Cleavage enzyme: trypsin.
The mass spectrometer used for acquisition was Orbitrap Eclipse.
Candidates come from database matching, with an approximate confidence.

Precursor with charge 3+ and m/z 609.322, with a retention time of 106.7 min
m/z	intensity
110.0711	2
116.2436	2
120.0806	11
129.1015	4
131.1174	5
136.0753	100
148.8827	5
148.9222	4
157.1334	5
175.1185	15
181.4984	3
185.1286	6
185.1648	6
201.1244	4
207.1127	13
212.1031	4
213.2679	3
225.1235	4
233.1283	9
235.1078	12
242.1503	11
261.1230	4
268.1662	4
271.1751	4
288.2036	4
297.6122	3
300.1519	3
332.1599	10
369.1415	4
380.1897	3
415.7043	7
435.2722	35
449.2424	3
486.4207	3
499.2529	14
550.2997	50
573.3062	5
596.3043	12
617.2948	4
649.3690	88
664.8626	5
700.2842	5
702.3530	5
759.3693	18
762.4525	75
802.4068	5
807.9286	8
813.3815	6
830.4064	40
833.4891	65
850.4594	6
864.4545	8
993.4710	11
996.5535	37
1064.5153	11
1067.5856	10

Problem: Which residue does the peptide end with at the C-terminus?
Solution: Arginine (R)

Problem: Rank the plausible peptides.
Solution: LQEGAPYAYALVDFIR
Confidence: 99%
Runners-up: none found

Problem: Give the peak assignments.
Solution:
- 175.1185: y1
- 288.2036: y2
- 435.2722: y3
- 550.2997: y4
- 649.3690: y5
- 762.4525: y6
- 833.4891: y7
- 996.5535: y8
- 1067.5856: y9
- 242.1503: b2
- 499.2529: b5
- 596.3043: b6
- 759.3693: b7
- 830.4064: b8
- 993.4710: b9
- 1064.5153: b10
- 271.1751: y2-NH3
- 225.1235: b2-NH3
- 813.3815: b8-NH3
- 802.4068: a8
- 157.1334: internal AL-CO
- 185.1286: internal AL
- 207.1127: internal YA-CO
- 233.1283: internal PY-CO
- 235.1078: internal YA
- 261.1230: internal PY
- 332.1599: internal APY
- 120.0806: immonium F
- 136.0753: immonium Y

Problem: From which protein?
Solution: DNA topoisomerase I (TGME49_234360, S8F040), residues 377 to 392.